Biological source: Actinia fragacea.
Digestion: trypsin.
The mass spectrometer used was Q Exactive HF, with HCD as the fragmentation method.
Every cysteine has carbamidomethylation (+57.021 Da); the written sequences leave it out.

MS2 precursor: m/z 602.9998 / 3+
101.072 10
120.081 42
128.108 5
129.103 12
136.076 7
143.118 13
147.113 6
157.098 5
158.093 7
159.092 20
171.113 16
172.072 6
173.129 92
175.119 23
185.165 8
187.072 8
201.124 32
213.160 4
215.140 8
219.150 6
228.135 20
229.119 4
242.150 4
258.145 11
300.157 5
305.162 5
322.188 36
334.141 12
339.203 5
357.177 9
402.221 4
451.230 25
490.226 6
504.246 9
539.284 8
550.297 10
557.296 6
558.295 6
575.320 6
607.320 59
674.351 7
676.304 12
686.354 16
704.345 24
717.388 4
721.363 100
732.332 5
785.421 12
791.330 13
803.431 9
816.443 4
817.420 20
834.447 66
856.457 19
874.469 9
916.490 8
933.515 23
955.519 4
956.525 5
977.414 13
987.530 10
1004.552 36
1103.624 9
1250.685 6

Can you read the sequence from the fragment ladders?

In neutral form, the 3+ precursor at m/z 602.9998 has a mass of 1805.978 Da.

y-ion ladder, read starting at the C-terminus, from H2O plus a proton (19.018):
y1 175.119: +156.101 = R
y2 322.188: +147.069 = F
y3 451.230: +129.042 = E
y4 550.297: +99.067 = V
y5 607.320: +57.023 = G
y6 721.363: +114.043 = N
y7 834.447: +113.084 = L/I
y8 933.515: +99.068 = V
y9 1004.552: +71.037 = A
y10 1103.624: +99.072 = V
y11 1250.685: +147.061 = F
Remaining mass between the last y ion and MH+: 556.30 = residues left unassigned

With a proton (1.007) as the starting point, the b ladder from the N-terminus reads:
b2 201.124: +200.117 = a gap consistent with L/I + S, or T + V
b3 258.145: +57.021 = G
b ion 557.296: +299.151 = a gap consistent with L/I + W
b ion 803.431: +246.135 = a gap consistent with F + V
b ion 874.469: +71.038 = A

These steps get as far as [200.117]G[299.151]FVAVLNGVEFR, leaving the gaps open. Any L could be I.

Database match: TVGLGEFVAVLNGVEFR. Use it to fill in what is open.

200.117 = TV (calculated 200.116)
299.151 = LGE (calculated 299.148)
Total: 1805.968 Da calculated, 1805.978 Da from the precursor.

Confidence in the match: high
Peaks accounted for: 120.081 is immonium F | 129.103 is int VG-CO | 143.118 is int GL-CO | 157.098 is int VG | 158.093 is y1-NH3+ | 171.113 is int GL | 172.072 is int NG | 173.129 is a2+ | 175.119 is y1+ | 185.165 is int VL-CO | 187.072 is int GE | 201.124 is b2+ | 213.160 is int VL | 228.135 is int LN | 229.119 is int VE | 258.145 is b3+ | 300.157 is int LGE | 305.162 is y2-NH3+ | 322.188 is y2+ | 334.141 is int GEF | 357.177 is int GLGE | 451.230 is y3+ | 539.284 is b6-H2O+ | 550.297 is y4+ | 557.296 is b6+ | 607.320 is y5+ | 686.354 is b7-H2O+ | 721.363 is y6+ | 785.421 is b8-H2O+ | 803.431 is b8+ | 816.443 is y7-H2O+ | 817.420 is y7-NH3+ | 834.447 is y7+ | 856.457 is b9-H2O+ | 874.469 is b9+ | 916.490 is y8-NH3+ | 933.515 is y8+ | 955.519 is b10-H2O+ | 956.525 is b10-H2O+ iso1 | 987.530 is y9-NH3+ | 1004.552 is y9+ | 1103.624 is y10+ | 1250.685 is y11+